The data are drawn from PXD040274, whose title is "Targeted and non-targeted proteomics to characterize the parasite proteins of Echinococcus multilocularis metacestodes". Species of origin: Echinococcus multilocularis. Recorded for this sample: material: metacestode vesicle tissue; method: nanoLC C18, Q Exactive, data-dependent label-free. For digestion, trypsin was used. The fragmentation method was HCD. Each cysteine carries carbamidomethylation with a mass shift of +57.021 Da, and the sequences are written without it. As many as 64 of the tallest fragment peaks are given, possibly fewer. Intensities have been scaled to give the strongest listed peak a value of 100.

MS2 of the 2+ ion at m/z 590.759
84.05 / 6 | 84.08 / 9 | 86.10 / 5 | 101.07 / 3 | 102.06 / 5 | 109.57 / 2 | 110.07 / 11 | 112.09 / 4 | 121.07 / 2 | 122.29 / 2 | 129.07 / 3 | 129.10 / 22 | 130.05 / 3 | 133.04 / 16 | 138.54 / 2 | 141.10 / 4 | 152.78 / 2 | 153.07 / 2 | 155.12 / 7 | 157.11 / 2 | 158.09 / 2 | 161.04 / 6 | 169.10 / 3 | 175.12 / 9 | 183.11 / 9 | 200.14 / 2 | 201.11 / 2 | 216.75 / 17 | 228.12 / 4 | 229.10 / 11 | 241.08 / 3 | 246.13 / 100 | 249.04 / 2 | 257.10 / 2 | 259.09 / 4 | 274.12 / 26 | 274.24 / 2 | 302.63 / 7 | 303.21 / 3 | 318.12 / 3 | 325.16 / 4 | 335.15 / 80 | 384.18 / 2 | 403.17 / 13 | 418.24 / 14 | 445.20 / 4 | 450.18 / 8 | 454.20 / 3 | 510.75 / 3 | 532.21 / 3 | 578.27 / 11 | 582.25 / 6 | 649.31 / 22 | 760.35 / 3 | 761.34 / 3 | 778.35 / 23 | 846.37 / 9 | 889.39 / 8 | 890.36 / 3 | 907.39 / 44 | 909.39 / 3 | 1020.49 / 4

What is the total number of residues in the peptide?
Length: 9 residues.

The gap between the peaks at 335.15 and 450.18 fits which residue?
A residue mass of 115.03, that of aspartate (D), matches the observed gap of 115.03.

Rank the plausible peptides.
CLEEAKDCR
Match confidence: very high

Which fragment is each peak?
immonium E-H2O = 84.05 | immonium K-NH3 = 84.08 | immonium L/I = 86.10 | immonium E = 102.06 | immonium R-NH3 = 112.09 | a1 = 133.04 | y1-H2O = 157.11 | y1-NH3 = 158.09 | y1 = 175.12 | int AK = 200.14 | int EE-H2O = 241.08 | a2 = 246.13 | int EE = 259.09 | b2 = 274.12 | y2-NH3 = 318.12 | y5++ = 325.16 | y2 = 335.15 | b3 = 403.17 | y7-H2O++ = 445.20 | y3 = 450.18 | y7++ = 454.20 | y8++ = 510.75 | b4 = 532.21 | y4 = 578.27 | p-NH3++ = 582.25 | y5 = 649.31 | y6-H2O = 760.35 | y6 = 778.35 | b7 = 846.37 | y7-H2O = 889.39 | y7-NH3 = 890.36 | y7 = 907.39 | y8 = 1020.49

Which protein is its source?
2 amino 3 ketobutyrate coenzyme A ligase (EmuJ_000107200, A0A087VY86), residues 188 to 196.

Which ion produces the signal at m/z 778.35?
m/z 778.35 is labelled y6, which refers to the last 6 residues (EAKDCR), charge 1+.

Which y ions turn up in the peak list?
y1, y2, y3, y4, y5, y6, y7 and y8.

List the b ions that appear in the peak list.
b2, b3, b4 and b7.